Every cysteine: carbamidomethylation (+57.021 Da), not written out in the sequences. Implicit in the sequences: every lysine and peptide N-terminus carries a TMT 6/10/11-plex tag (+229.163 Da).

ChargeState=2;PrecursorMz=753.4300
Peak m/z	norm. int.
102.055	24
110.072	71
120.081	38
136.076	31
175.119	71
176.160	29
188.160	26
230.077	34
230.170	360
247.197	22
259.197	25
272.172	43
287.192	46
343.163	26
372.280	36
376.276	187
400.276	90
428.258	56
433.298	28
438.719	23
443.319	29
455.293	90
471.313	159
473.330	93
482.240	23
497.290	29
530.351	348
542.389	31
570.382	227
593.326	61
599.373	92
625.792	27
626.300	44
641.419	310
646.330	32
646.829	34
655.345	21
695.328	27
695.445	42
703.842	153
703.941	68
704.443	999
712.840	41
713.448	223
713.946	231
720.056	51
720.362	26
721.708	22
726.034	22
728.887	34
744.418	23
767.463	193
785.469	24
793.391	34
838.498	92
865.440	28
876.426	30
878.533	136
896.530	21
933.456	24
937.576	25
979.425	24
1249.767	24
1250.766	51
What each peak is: [(230.170, "intact tag"), (259.197, "a1"), (287.192, "b1"), (372.280, "a2"), (376.276, "y1"), (400.276, "b2"), (433.298, "y2"), (443.319, "a3"), (471.313, "b3"), (530.351, "y3"), (542.389, "a4"), (570.382, "b4"), (599.373, "y4-H3PO4"), (641.419, "b5"), (704.443, "parent-H3PO4^2"), (744.418, "parent-H2O^2"), (767.463, "y6-H3PO4"), (838.498, "y7-H3PO4"), (865.440, "y6"), (878.533, "b8-H3PO4"), (937.576, "y8-H3PO4")]
Assignment: GLAVAPAS[Phospho]PGK (confidence 99%)
PTMs: phosphorylation on S8 | Molecular formula: C59[13C]8H115N14[15N]2O20P | Precursor error: +2.3 ppm | Explained intensity: 62% | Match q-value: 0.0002 | Protein's organism: Mus musculus | Precursor neutral mass: 1504.845 Da

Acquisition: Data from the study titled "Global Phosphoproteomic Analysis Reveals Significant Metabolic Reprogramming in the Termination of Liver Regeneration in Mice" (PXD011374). The sample was prepared from Mus musculus. Sample details: material: liver; extract: phosphopeptides (IMAC enrichment). Digestion: trypsin. The instrument was Q Exactive Plus, and the fragmentation method was HCD.